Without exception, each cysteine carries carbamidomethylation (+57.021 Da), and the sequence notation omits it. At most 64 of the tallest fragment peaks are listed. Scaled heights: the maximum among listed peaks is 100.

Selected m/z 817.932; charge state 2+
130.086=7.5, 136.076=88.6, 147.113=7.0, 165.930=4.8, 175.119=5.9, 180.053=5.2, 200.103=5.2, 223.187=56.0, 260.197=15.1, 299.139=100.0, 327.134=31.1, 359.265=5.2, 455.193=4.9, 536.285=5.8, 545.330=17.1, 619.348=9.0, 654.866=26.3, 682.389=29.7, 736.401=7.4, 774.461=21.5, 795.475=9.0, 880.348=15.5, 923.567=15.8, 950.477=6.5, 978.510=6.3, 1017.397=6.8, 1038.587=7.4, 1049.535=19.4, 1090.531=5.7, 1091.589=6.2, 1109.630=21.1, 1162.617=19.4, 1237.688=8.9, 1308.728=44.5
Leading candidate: YYAGAADKIHGEVLK (99%)
Monoisotopic mass: 1633.8464 Da; Intensity explained: 72%; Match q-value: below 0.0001; Neutral mass: 1633.849 Da
What each peak is: 147.113 y1, 260.197 y2, 359.265 y3, 545.330 y5, 682.389 y6, 795.475 y7, 923.567 y8, 1038.587 y9, 1109.630 y10, 1237.688 y12, 619.348 y12++, 1308.728 y13, 654.866 y13++, 736.401 y14++, 327.134 b2, 455.193 b4, 1090.531 b10, 130.086 y1-NH3, 299.139 a2, 200.103 internal-AGA, 136.076 Imm-Y

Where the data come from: The sample was prepared from Cajanus cajan. The sample: material: leaf. The digesting enzyme was trypsin. Data acquired on Q Exactive HF.